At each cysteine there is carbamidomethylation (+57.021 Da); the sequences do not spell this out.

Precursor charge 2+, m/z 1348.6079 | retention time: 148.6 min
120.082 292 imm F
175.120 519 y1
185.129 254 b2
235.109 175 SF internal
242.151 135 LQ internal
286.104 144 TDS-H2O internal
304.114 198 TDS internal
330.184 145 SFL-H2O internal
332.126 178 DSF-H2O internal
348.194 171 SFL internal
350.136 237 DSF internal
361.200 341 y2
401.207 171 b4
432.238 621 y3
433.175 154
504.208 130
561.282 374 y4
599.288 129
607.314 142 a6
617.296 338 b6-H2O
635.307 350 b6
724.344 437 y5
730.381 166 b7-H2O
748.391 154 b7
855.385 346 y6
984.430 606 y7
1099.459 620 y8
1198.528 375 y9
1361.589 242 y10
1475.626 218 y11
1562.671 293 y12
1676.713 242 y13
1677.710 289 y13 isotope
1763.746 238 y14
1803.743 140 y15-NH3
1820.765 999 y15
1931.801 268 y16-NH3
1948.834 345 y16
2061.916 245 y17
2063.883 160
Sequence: LATDSFLQGSNSNYVDEMYEAWR, 0.99
Modified residues: none; Elemental formula: C118H170N30O41S; Calculated mass: 2695.1860 Da; Share of listed intensity explained: 95%; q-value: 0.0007; Source protein: 2-oxoglutarate dehydrogenase, mitochondrial (KGD1, A0A1D8PJ26); Protein positions: 32-54; Measured neutral mass: 2695.201 Da; Stretches of unproven order: L1-A2, T3-D4, S5-F6

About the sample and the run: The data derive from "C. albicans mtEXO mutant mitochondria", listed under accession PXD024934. Source species: Candida albicans. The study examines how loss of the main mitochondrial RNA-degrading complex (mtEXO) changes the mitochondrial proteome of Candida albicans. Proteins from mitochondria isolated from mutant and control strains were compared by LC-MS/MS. Experimental condition: material: isolated mitochondria; extract: FASP trypsin digest. The peptides come from proteins digested with trypsin. The spectra come from LTQ Orbitrap Elite, and fragmentation was by HCD.